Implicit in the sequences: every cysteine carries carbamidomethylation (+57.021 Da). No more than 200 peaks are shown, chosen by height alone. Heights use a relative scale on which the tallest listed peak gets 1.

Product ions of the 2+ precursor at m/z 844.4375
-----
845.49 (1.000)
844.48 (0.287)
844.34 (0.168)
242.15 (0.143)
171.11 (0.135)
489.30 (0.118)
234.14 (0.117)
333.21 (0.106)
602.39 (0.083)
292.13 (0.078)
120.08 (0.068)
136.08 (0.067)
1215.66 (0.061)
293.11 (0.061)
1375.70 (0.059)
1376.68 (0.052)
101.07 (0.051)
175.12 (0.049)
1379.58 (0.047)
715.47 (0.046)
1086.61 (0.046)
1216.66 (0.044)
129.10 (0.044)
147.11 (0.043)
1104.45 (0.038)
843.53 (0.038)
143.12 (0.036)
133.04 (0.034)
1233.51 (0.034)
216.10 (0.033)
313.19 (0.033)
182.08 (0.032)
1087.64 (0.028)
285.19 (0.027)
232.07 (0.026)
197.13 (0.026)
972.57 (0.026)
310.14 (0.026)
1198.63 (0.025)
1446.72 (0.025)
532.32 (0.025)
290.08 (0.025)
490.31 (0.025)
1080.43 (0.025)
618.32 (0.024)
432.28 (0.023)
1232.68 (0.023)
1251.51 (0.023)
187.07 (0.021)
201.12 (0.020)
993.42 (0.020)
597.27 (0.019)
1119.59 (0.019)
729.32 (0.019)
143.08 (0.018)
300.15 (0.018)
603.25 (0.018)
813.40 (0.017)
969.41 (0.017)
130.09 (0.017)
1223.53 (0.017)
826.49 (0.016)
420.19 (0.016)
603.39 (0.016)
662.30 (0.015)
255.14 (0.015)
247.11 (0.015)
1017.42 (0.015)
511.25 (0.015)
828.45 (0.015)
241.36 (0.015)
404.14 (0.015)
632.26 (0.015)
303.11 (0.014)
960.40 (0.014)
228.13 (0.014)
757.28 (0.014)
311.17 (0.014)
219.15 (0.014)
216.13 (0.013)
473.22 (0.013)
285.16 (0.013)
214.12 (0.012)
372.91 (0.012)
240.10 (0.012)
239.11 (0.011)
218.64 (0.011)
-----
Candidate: VAAACENEQLLGVVSK
Reliability: confident, 99%
Modifications: only the fixed ones | Precursor mass error: -0.4 ppm | Matched intensity: 34% | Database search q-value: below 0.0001 | Neutral mass: 1686.860 Da | Residues the ladder does not order: V1-A2, E8-Q9
Peak labels:
- immonium Q, 101.07
- y1-H2O+, 129.10
- y1-NH3+, 130.09
- immonium C(cam), 133.04
- AA internal, 143.08
- a2+, 143.12
- y1+, 147.11
- b2+, 171.11
- AAA internal, 214.12
- y2-H2O+, 216.13
- AC internal, 232.07
- y2+, 234.14
- b3+, 242.15
- a4+, 285.19
- CE internal, 290.08
- AAC internal, 303.11
- b4+, 313.19
- y3+, 333.21
- y4+, 432.28
- b5+, 473.22
- y5+, 489.30
- y5+ isotope, 490.31
- y6+, 602.39
- y6+ isotope, 603.39
- y7+, 715.47
- y9+, 972.57
- y10+, 1086.61
- y11-NH3+, 1198.63
- y11+, 1215.66
- y11+ isotope, 1216.66
- y13+, 1446.72

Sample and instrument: Digested with trypsin. The experiment used HCD for fragmentation.